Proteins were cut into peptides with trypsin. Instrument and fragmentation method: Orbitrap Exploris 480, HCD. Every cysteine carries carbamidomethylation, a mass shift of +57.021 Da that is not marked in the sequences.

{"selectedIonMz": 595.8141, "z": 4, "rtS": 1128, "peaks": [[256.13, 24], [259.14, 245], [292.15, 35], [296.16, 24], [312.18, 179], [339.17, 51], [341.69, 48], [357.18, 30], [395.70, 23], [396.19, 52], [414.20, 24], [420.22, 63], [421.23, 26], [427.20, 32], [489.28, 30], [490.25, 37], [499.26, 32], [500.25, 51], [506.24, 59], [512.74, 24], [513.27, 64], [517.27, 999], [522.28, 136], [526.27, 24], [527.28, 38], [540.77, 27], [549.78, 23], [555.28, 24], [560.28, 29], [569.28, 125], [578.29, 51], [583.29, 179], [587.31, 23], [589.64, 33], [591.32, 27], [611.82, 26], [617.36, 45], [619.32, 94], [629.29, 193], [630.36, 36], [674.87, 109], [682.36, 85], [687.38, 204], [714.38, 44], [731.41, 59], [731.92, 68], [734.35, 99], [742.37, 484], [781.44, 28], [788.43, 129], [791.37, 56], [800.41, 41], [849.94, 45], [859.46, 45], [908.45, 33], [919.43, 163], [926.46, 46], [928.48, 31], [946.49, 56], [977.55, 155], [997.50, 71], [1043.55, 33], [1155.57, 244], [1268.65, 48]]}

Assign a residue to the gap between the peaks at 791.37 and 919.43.
Gap 128.06: glutamine (Q), residue mass 128.06.

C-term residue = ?
R, arginine.

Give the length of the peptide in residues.
It contains 22 residues.

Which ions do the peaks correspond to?
y2: 312.18
y3: 427.20
y4: 526.27
y5: 583.29
y5^2+: 292.15
y6: 682.36
y6^2+: 341.69
y7: 781.44
y9: 977.55
y9^2+: 489.28
y12^2+: 617.36
y13^2+: 674.87
y14^2+: 731.41
b4: 506.24
b5: 619.32
b6: 734.35
b7: 791.37
b7^2+: 396.19
b8: 919.43
b15^2+: 800.41
b16^2+: 849.94
a5: 591.32
internal QLD: 357.18
internal IDGQ: 414.20
y14^2+ 13C: 731.92

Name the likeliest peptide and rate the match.
1) GREYIDGQLDAGKPVVVGVDHR - very strong, 99%

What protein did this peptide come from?
LysM domain protein (MXAN_0563, Q1DEU1), residues 432 to 453.

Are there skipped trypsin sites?
It contains 1, located after R2.